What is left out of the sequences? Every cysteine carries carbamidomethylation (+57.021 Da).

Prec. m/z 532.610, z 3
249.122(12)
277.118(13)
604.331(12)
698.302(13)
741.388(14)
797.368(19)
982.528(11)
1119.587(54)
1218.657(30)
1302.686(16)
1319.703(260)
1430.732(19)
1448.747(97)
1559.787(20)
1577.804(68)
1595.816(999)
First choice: FETVHQIHK[+86.0368]QDK
Certainty: 85%
Lower-ranked matches: other (15%)
Mods: hydroxyisobutyrylation on K9
Bond coverage: 7 of 11
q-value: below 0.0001
Source protein: 55 kDa erythrocyte membrane protein (Mpp1, P70290)
Protein positions: 363-374
Residues whose order the peaks leave open: Q6-I7, K9-K12
Peak annotations: 1595.816: p, 1319.703: y10, 1448.747: y11, 1119.587: y8, 1218.657: y9, 1430.732: y11-H2O, 1302.686: y10-NH3, 741.388: y5, 277.118: b2, 604.331: y4, 249.122: a2, 982.528: y7

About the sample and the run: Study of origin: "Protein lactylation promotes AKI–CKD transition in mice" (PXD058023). Taxonomy: Mus musculus. Sample conditions: material: kidney. Digestion enzyme: trypsin. The measurements were made on timsTOF Pro. Fragment m/z values are singly charged equivalents where a charge could be assigned, and as recorded otherwise.